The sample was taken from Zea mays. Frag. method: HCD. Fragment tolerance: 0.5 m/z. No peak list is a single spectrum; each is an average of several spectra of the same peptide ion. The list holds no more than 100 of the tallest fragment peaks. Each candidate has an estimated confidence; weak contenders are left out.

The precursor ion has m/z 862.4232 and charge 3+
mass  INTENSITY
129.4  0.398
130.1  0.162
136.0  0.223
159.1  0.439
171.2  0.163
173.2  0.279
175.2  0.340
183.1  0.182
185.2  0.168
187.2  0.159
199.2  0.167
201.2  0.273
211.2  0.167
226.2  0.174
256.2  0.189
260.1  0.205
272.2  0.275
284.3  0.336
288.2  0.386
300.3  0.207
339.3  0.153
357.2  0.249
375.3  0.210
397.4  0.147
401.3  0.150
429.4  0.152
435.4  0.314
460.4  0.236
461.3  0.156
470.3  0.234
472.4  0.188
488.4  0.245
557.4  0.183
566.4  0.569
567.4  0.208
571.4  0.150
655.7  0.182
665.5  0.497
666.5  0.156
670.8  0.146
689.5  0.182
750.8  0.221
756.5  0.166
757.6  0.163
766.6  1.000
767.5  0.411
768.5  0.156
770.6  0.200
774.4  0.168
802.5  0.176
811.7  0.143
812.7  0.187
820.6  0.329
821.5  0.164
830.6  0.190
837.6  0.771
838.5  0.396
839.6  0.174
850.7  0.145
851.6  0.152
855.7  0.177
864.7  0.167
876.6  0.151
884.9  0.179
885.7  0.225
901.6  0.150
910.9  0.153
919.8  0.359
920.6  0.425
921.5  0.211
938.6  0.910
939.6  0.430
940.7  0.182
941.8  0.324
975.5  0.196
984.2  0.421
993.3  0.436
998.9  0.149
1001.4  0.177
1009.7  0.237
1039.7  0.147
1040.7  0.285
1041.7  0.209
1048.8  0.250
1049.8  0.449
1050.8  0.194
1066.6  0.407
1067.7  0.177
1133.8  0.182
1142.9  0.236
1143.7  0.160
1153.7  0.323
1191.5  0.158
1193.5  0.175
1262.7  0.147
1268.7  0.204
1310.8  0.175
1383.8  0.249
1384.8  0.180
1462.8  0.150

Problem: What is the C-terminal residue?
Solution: R, arginine.

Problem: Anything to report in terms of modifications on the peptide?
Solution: The answer is no.

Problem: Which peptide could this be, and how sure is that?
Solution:
#1 LSTWLEQTDKDDSGATATVMFLR [0.99]

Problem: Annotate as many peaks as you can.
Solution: 175.2 = y1; 288.2 = y2; 435.4 = y3; 566.4 = y4; 665.5 = y5; 766.6 = y6; 837.6 = y7; 938.6 = y8; 1009.7 = y9; 1066.6 = y10; 1153.7 = y11; 1268.7 = y12; 1383.8 = y13; 756.5 = y14^2; 864.7 = y16^2; 993.3 = y18^2; 1049.8 = y19^2; 1142.9 = y20^2; 1193.5 = y21^2; 201.2 = b2; 488.4 = b4; 470.3 = b4-H2O; 901.6 = b17-H2O^2; 173.2 = a2; 460.4 = a4; 830.6 = a7; 159.1 = immonium W; 567.4 = y4+i; 666.5 = y5+i; 767.5 = y6+i; 838.5 = y7+i; 939.6 = y8+i; 1067.7 = y10+i; 1384.8 = y13+i

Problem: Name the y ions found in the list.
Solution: y1, y2, y3, y4, y5, y6, y7, y8, y9, y10, y11, y12, y13, y14, y16, y18, y19, y20 and y21.

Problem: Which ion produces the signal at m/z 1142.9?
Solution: It is y20^2 at m/z 1142.9: the last 20 residues (WLEQTDKDDSGATATVMFLR), charge 2+.